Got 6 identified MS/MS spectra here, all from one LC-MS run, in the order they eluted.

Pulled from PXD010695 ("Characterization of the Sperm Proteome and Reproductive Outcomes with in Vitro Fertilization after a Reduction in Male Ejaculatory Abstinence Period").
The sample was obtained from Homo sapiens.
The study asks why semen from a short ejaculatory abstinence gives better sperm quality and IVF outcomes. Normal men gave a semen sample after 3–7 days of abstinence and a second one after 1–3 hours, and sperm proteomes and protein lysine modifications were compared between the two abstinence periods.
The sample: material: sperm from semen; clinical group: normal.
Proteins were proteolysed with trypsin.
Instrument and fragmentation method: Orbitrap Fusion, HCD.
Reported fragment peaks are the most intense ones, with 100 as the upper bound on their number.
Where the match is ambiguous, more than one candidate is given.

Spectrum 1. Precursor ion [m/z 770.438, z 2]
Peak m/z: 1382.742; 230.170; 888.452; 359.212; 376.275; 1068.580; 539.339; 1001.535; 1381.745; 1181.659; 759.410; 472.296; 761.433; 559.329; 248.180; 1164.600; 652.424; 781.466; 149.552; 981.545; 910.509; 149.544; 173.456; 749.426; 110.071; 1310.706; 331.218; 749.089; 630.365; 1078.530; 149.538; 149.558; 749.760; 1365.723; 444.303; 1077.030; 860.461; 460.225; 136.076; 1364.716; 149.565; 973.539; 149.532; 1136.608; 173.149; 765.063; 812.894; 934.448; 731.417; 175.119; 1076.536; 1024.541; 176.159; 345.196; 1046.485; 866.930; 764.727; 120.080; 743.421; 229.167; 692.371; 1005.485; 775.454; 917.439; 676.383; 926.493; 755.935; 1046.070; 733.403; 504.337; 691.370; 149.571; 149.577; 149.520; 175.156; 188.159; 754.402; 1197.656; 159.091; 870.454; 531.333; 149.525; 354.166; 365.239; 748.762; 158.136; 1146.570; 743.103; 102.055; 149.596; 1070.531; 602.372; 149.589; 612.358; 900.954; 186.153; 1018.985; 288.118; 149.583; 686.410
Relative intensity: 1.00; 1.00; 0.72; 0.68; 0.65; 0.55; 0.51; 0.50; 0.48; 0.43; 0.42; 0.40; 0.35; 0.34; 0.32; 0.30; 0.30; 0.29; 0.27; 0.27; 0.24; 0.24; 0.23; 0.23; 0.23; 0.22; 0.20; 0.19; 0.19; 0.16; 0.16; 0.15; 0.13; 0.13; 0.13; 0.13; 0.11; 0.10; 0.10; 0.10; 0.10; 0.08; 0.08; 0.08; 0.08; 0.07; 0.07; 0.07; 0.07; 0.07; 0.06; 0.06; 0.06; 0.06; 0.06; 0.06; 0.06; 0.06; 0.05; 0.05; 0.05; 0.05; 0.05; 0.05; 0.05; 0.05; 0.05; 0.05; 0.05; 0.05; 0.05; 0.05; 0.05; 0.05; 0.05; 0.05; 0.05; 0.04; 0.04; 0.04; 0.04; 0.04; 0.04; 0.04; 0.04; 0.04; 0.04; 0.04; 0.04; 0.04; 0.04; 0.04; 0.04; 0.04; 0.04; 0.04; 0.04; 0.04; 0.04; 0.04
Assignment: [+229.1629]-ELSAEELYK[+229.1629]
Certainty: 99%
Alternative assignments: none close
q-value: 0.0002
Peak labels:
  376.275 y1 +K[+229.1629]
  539.339 y2 +Y
  652.424 y3 +L
  781.466 y4 +E
  910.509 y5 +E
  981.545 y6 +A
  1068.580 y7 +S
  1181.659 y8 +L
  359.212 b1 +[+229.1629]-E
  472.296 b2 +L
  559.329 b3 +S
  630.365 b4 +A
  759.410 b5 +E
  888.452 b6 +E
  1001.535 b7 +L
  1164.600 b8 +Y
  612.358 b4-18
  331.218 a1
  444.303 a2
  531.333 a3
  602.372 a4
  731.417 a5
  860.461 a6
  973.539 a7
  1136.608 a8
  761.433 prec-18(2+)
  288.118 int(SAE)
  102.055 imm E
  136.076 imm Y
  230.170 cleaved tag

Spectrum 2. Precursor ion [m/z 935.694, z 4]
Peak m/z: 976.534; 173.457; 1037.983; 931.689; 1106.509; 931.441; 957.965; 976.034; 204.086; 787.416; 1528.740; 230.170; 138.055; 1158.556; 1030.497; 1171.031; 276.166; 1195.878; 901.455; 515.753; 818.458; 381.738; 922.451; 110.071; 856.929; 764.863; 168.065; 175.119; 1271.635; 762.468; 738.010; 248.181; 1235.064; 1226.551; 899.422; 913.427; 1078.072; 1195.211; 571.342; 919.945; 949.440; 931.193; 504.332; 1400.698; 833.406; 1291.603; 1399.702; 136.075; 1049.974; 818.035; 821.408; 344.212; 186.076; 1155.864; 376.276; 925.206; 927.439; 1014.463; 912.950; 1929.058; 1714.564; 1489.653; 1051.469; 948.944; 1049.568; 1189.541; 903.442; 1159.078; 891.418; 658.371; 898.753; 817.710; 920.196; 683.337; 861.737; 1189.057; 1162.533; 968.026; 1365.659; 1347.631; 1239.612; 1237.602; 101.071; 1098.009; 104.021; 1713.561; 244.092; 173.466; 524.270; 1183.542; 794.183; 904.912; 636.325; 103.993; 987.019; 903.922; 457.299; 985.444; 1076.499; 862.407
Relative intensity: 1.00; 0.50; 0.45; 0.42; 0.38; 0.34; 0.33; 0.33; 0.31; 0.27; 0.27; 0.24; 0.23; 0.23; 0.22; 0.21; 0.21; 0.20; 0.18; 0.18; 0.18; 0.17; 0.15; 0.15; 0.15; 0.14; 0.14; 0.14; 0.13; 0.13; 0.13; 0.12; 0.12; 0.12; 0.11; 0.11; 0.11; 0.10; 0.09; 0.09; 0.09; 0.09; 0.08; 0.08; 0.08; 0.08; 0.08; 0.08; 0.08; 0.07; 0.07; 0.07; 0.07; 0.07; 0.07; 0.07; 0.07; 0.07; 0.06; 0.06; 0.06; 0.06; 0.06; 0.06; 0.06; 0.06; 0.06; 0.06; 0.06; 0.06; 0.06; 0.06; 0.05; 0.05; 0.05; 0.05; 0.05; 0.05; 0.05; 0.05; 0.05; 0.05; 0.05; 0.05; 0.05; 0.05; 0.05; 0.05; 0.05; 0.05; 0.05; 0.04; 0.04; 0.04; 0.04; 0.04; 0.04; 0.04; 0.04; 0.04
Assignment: [+229.1629]-NLNSENEQLQEHC[+57.0215]AMAIYQC[+57.0215]AEDK[+229.1629]ETR
Certainty: 99%
Alternative assignments: none close
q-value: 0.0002
Peak labels:
  175.119 y1 +R
  276.166 y2 +T
  762.468 y4 +K[+229.1629]E
  381.738 y4(2+)
  1237.602 y8
  1365.659 y9 +Q
  683.337 y9(2+)
  764.863 y10(2+) +Y
  821.408 y11(2+) +I
  856.929 y12(2+) +A
  922.451 y13(2+) +M
  957.965 y14(2+) +A
  1037.983 y15(2+) +C[+57.0215]
  738.010 y16(3+) +H
  1171.031 y17(2+) +E
  1235.064 y18(2+) +Q
  1291.603 y19(2+) +L
  344.212 b1 +[+229.1629]-N
  457.299 b2 +L
  571.342 b3 +N
  658.371 b4 +S
  787.416 b5 +E
  901.455 b6 +N
  1030.497 b7 +E
  1158.556 b8 +Q
  1271.635 b9 +L
  1399.702 b10 +Q
  1528.740 b11 +E
  833.406 b12(2+) +H
  913.427 b13(2+) +C[+57.0215]
  948.944 b14(2+) +A
  1014.463 b15(2+) +M
  1049.974 b16(2+) +A
  1106.509 b17(2+) +I
  1489.653 b23(2+)
  949.440 y14-17(2+)
  1162.533 y17-17(2+)
  1226.551 y18-17(2+)
  904.912 b13-17(2+)
  1098.009 b17-17(2+)
  931.193 prec-18(4+)
  931.441 prec-17(4+)
  244.092 int(EN)
  101.071 imm Q
  110.071 imm H
  136.075 imm Y
  230.170 cleaved tag
  931.689 prec-17(4+) iso1
  1400.698 b10 iso1

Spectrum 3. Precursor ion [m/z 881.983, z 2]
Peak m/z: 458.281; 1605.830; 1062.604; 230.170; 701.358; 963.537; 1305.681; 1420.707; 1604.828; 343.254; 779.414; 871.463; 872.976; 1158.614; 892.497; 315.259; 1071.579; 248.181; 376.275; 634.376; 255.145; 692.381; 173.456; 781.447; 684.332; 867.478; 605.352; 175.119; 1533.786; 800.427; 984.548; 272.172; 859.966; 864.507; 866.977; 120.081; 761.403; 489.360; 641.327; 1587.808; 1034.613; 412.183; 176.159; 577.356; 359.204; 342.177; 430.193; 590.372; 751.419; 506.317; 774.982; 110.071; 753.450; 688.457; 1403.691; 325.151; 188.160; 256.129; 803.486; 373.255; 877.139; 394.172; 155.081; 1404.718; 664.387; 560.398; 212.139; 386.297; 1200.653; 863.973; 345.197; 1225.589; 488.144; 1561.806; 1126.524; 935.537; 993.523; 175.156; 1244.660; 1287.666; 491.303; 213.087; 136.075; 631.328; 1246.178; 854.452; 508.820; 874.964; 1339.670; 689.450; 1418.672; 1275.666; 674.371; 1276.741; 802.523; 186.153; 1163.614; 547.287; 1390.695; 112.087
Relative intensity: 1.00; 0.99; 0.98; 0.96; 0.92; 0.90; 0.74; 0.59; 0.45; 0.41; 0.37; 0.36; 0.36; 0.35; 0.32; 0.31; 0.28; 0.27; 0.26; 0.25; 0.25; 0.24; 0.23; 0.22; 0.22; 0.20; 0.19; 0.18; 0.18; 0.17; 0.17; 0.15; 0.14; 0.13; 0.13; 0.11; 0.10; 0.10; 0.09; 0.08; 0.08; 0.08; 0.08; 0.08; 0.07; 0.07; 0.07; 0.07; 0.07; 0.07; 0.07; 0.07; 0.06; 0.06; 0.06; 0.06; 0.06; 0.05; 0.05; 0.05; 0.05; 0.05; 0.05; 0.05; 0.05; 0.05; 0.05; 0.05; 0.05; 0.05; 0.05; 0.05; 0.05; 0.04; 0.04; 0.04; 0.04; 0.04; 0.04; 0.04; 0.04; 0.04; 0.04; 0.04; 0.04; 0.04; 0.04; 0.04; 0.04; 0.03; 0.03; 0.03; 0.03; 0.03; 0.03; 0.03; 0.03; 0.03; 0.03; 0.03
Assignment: [+229.1629]-IDFSSIAVPGTSSPR
Certainty: 99%
Alternative assignments: none close
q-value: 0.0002
Peak labels:
  175.119 y1 +R
  272.172 y2 +P
  359.204 y3 +S
  547.287 y5 +TS
  701.358 y7 +PG
  800.427 y8 +V
  871.463 y9 +A
  984.548 y10 +I
  1071.579 y11 +S
  1158.614 y12 +S
  1305.681 y13 +F
  1420.707 y14 +D
  343.254 b1 +[+229.1629]-I
  458.281 b2 +D
  605.352 b3 +F
  692.381 b4 +S
  779.414 b5 +S
  892.497 b6 +I
  963.537 b7 +A
  1062.604 b8 +V
  255.145 y2-17
  342.177 y3-17
  684.332 y7-17
  1287.666 y13-18
  1403.691 y14-17
  674.371 b4-18
  761.403 b5-18
  315.259 a1
  577.356 a3
  664.387 a4
  751.419 a5
  864.507 a6
  935.537 a7
  1034.613 a8
  872.976 prec-18(2+)
  155.081 int(PG)
  256.129 int(PGT)
  430.193 int(PGTSS)
  112.087 imm R-17
  120.081 imm F
  230.170 cleaved tag

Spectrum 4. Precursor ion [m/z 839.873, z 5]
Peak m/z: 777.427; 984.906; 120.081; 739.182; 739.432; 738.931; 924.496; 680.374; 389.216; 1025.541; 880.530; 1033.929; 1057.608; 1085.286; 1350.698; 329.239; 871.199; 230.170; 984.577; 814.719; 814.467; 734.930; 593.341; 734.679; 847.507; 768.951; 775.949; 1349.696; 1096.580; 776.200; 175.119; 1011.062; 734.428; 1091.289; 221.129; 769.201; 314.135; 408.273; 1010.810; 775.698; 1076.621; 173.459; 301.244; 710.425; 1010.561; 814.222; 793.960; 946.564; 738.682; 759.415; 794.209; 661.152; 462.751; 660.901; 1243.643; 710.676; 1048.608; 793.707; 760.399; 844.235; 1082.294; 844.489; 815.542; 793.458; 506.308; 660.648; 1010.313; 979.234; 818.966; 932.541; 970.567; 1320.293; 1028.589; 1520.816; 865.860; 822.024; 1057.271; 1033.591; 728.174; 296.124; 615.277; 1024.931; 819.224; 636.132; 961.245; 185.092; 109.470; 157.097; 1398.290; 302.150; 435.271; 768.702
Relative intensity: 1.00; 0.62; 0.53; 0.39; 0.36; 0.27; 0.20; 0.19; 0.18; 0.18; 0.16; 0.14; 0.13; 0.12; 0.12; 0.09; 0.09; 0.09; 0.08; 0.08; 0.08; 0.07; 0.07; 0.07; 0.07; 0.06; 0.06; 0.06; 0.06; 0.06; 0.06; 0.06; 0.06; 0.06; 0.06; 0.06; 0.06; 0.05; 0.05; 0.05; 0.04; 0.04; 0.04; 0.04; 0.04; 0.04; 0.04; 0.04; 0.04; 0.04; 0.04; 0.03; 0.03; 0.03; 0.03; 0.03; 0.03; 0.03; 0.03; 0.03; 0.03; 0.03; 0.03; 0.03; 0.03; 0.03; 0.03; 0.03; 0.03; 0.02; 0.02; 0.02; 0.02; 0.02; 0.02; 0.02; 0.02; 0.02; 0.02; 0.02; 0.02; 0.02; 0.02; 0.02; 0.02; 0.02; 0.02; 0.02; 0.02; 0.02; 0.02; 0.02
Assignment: [+229.1629]-LK[+229.1629]DEVLK[+229.1629]ETVSQRPGATVPTDFATFPSSAFLR
Certainty: 90%
Alternative assignments: none close
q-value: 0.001
Peak labels:
  175.119 y1 +R
  435.271 y3 +FL
  506.308 y4 +A
  593.341 y5 +S
  680.374 y6 +S
  777.427 y7 +P
  389.216 y7(2+)
  924.496 y8 +F
  462.751 y8(2+)
  1025.541 y9 +T
  1096.580 y10 +A
  1243.643 y11 +F
  815.542 b3 +[+229.1629]-LK[+229.1629]D
  408.273 b3(2+)
  822.024 b8(2+)
  847.507 b17(3+)
  1320.293 b18(2+) +V
  880.530 b18(3+)
  946.564 b20(3+) +PT
  984.906 b21(3+) +D
  1033.929 b22(3+) +F
  1057.608 b23(3+) +A
  1091.289 b24(3+) +T
  759.415 y7-18
  760.399 y7-17
  157.097 int(PS-28)
  185.092 int(PS)
  296.124 int(PTD-18)
  314.135 int(PTD)
  120.081 imm F
  230.170 cleaved tag

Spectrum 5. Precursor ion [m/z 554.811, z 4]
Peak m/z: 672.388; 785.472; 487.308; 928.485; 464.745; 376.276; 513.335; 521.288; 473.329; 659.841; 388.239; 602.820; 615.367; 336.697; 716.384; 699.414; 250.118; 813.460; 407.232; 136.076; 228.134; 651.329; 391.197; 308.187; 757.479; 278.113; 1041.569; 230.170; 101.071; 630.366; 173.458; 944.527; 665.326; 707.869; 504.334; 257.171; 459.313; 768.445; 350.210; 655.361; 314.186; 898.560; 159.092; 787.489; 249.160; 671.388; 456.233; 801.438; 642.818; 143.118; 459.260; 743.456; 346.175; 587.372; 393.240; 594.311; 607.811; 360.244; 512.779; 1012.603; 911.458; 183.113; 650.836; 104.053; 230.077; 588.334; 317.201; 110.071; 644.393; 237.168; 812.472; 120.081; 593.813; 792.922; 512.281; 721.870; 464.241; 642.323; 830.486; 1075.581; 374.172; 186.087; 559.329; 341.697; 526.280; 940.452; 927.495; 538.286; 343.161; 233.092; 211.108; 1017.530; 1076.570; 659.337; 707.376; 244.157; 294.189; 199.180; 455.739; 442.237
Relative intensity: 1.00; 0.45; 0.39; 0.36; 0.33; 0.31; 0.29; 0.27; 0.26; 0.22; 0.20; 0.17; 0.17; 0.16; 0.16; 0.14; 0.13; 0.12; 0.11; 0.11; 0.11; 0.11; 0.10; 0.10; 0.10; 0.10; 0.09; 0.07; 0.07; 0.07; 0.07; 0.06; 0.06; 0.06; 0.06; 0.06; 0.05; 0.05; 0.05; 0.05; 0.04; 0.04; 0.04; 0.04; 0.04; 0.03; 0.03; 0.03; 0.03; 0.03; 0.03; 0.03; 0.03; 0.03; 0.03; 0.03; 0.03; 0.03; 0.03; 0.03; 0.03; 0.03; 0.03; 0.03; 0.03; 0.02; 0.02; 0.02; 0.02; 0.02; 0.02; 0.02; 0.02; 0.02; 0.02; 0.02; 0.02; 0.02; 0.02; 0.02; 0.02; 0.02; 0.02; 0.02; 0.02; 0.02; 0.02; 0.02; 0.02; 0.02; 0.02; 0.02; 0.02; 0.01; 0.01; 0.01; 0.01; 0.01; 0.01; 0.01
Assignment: [+229.1629]-GLIEGNDIYGNALAGIQIR
Certainty: 90%
Alternative assignments: none close
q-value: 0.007
Peak labels:
  588.334 y11(2+)
  699.414 b5
  813.460 b6 +N
  928.485 b7 +D
  1041.569 b8 +I
  911.458 b7-17
  101.071 imm Q
  136.076 imm Y
  230.170 cleaved tag

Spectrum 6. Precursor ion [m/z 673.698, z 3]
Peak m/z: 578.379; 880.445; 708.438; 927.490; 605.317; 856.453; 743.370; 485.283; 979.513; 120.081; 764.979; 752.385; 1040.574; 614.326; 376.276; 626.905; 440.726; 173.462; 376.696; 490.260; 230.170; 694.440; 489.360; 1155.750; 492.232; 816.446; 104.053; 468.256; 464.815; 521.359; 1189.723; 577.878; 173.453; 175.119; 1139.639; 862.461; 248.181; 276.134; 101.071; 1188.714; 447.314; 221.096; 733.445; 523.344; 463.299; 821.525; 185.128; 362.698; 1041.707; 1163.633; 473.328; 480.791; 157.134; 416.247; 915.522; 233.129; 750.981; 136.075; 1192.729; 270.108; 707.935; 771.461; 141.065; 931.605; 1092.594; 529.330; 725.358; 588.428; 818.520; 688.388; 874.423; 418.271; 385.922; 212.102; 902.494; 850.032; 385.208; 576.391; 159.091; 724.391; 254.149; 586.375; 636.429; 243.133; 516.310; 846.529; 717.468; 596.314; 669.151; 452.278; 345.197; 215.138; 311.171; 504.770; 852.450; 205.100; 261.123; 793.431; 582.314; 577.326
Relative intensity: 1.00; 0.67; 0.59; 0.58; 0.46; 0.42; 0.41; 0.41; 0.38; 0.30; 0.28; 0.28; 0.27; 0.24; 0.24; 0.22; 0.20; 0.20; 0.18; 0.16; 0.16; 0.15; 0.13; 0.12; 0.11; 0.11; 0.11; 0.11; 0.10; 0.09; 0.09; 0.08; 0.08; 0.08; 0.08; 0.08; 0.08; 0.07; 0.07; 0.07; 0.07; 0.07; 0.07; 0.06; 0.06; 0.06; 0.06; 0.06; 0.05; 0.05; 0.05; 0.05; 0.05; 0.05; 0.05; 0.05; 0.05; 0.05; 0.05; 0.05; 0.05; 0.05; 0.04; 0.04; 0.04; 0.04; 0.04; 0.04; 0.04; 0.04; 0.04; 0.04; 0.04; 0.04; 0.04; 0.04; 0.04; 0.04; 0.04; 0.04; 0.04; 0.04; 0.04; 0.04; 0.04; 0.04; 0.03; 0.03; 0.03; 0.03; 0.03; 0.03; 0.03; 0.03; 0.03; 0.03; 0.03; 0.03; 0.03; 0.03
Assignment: [+229.1629]-DM[+15.9949]LFQVLALEEPNVR
Certainty: 99%
Alternative assignments: none close
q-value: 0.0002
Peak labels:
  175.119 y1 +R
  485.283 y4 +PNV
  614.326 y5 +E
  743.370 y6 +E
  856.453 y7 +L
  927.490 y8 +A
  1040.574 y9 +L
  1139.639 y10 +V
  345.197 b1 +[+229.1629]-D
  492.232 b2 +M[+15.9949]
  605.317 b3 +L
  752.385 b4 +F
  880.445 b5 +Q
  979.513 b6 +V
  1092.594 b7 +L
  1163.633 b8 +A
  468.256 y4-17
  596.314 y5-18
  725.358 y6-18
  688.388 b4-64
  816.446 b5-64
  577.326 a3
  724.391 a4
  852.450 a5
  157.134 int(LA-28)
  185.128 int(LA)
  212.102 int(PN)
  215.138 int(LE-28)
  243.133 int(LE)
  276.134 int(FQ)
  311.171 int(PNV)
  101.071 imm Q
  104.053 imm M
  120.081 imm F
  230.170 cleaved tag